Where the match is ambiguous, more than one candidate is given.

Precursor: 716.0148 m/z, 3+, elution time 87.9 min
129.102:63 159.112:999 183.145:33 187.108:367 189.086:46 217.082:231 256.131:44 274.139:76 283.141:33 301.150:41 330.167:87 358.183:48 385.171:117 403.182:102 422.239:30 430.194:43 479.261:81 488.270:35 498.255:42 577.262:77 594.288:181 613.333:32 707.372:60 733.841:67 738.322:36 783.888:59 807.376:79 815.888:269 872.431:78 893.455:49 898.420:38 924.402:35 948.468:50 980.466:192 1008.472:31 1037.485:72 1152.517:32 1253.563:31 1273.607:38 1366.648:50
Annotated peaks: y5 594.288, y6 707.372, y7 893.455, y8 1008.472, y13++ 815.888, y14++ 872.431, y16++ 980.466, b2 187.108, b3 274.139, b4 403.182, y5-NH3 577.262, y13-CH4SO++ 783.888, y13-NH3++ 807.376, y16-CH4SO++ 948.468, b3-H2O 256.131, b4-H2O 385.171, b5-H2O 498.255, a2 159.112, SE-CO internal 189.086, SE internal 217.082, SEL internal 330.167, PIM(+15.99)HQD internal 738.322
Leading candidate: SVSELPIM(+15.99)HQDWLNGKEF, probability 90% or SVSELP(+15.99)IMHQDWLNGKEF, probability 5%
The site of the modification is ambiguous.
Monoisotopic mass: 2145.0201 Da | Matched intensity: 80% | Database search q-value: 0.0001

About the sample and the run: Digestion enzyme: trypsin. Spectrometer: LTQ Orbitrap Elite.